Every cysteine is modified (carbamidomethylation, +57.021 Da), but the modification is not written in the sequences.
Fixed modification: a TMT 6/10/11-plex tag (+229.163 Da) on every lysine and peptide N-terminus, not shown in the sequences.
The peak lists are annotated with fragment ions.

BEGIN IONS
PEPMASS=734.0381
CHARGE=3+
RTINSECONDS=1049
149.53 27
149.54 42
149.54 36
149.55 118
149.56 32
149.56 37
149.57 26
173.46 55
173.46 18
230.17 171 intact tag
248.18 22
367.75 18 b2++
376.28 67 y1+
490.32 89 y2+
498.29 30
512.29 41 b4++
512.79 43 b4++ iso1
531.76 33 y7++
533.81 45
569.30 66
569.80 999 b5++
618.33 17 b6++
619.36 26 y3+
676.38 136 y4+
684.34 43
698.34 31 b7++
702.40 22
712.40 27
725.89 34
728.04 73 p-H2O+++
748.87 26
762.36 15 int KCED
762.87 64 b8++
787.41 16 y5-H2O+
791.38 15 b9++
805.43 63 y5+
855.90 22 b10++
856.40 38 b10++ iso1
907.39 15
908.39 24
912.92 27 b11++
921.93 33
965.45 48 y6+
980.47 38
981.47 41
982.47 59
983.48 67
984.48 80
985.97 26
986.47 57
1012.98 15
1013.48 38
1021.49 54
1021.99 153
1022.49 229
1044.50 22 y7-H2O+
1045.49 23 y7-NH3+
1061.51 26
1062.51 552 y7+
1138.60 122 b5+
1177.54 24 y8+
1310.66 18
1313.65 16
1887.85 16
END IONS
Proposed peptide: FKCEDPCEGENK (0.99)
Modified residues: only the fixed ones
Calculated monoisotopic mass: 2199.0909 Da
Precursor mass error: +0.7 ppm
Matched intensity: 62%
Bond coverage: 9 of 11
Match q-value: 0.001
From protein: A-kinase anchor protein 4 (AKAP4, Q5JQC9)
Residues: 643-654
Measured neutral mass: 2199.092 Da
Specificity: one end was not made by the enzyme
Order not fixed by the main ion series: F1-K2, C3-E4

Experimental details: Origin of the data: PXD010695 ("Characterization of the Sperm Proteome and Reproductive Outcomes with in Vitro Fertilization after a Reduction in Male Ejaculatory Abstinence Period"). The material is from Homo sapiens. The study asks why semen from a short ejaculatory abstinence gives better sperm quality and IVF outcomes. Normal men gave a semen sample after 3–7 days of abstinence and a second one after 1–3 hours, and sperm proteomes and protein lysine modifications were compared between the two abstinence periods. Conditions of this sample: material: sperm from semen; clinical group: normal. Digestion enzyme: trypsin. The spectra come from Orbitrap Fusion, and fragmentation was by HCD.